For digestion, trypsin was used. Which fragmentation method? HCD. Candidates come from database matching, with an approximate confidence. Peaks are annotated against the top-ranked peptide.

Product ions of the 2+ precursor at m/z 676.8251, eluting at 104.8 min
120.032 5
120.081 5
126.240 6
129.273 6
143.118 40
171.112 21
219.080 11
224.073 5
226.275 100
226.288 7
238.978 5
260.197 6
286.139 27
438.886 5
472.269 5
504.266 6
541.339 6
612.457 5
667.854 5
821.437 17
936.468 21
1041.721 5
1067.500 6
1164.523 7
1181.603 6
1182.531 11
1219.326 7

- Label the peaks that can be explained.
  260.20	y2 +IK
504.27	y4 +ED
821.44	y7 +GFL
936.47	y8 +D
1067.50	y9 +M
1182.53	y10 +D
171.11	b2 +GL
286.14	b3 +D
1164.52	y10-H2O
143.12	a2
120.08	imm. F

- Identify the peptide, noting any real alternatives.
  1. GLDMDGFLEDIK: near certain, 99%

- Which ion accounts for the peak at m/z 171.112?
  mz=171.112; ion=b2; description=the first 2 residues (GL), charge 1+